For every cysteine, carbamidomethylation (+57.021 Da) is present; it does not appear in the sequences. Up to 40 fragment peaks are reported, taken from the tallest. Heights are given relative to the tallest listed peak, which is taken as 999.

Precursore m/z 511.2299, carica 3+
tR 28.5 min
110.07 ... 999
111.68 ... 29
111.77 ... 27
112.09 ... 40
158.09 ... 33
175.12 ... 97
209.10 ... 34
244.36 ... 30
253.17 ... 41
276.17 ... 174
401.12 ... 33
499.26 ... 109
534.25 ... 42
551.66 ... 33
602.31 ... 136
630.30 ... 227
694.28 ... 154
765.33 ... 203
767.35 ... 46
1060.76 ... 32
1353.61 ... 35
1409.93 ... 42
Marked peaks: 175.12 (y1 +R); 276.17 (y2 +T); 534.25 (y4 +EE); 694.28 (y5 +C); 765.33 (y6 +A); 499.26 (b4); 630.30 (b5 +M); 767.35 (b6 +H); 158.09 (y1-NH3); 253.17 (b2-NH3); 602.31 (a5); 209.10 (internal HA); 110.07 (immonium H); 112.09 (immonium R-NH3)
Suggested sequence: LRDNMHACEETR
Posterior probability: 99%
Other possibilities: none
Modifications: only the fixed ones
Error: +0.7 ppm
Bond coverage: 7 of 11
Measured neutral mass: 1530.668 Da

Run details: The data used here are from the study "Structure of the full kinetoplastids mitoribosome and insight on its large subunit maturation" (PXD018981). Organisms in this study: Leishmania tarentolae and Trypanosoma cruzi cruzi. Enzyme: trypsin. Acquisition details: instrument Q Exactive, fragmentation HCD.